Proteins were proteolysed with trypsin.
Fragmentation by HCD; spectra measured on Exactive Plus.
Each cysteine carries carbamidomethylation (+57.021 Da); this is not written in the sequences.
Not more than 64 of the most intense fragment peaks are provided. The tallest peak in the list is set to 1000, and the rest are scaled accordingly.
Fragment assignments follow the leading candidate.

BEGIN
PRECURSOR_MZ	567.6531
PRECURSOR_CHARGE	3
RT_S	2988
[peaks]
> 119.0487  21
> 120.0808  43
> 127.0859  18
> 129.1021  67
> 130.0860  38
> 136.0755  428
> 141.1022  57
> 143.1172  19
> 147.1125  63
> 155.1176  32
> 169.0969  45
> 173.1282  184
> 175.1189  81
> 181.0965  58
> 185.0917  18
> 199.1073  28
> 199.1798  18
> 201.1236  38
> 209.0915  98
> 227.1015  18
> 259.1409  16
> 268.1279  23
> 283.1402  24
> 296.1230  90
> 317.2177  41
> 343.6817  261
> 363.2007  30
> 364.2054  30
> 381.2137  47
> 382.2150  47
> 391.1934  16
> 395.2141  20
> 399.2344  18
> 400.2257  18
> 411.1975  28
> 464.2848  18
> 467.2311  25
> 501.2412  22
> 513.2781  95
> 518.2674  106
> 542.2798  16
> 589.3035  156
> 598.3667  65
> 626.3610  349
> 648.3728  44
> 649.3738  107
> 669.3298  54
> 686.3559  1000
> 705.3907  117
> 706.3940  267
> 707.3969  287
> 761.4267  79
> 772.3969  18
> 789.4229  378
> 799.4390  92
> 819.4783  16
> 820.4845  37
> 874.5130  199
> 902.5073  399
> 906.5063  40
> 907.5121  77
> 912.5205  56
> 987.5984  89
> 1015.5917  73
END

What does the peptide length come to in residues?
14 amino acid residues.

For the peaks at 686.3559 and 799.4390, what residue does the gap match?
The gap amounts to 113.0831; the matching residue is leucine or isoleucine (L/I) at residue mass 113.0841.

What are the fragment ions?
175.12  y1 +R
518.27  y4 +NQT
589.30  y5 +A
686.36  y6 +P
343.68  y6(2+)
799.44  y7 +L
400.23  y7(2+)
912.52  y8 +L
399.23  b3 +RLE
513.28  b4 +N
626.36  b5 +L
789.42  b6 +Y
395.21  b6(2+)
902.51  b7 +L
1015.59  b8 +L
259.14  y2-NH3
501.24  y4-NH3
669.33  y6-NH3
127.09  b2-NH3(2+)
772.40  b6-NH3
598.37  a5
761.43  a6
874.51  a7
987.60  a8
141.10  int PA-CO
169.10  int PA
283.14  int PAN
411.20  int PANQ
136.08  imm Y

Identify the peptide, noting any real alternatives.
RLENLYLLPANQTR
Posterior probability: 0.99
Competing matches: none
Likely interfering peptide: EPSLGPSFGIK/2 at m/z 566.30, with y1 147.11, b2 227.10, y3 317.22, y4 464.28, y6 648.37, y7 705.39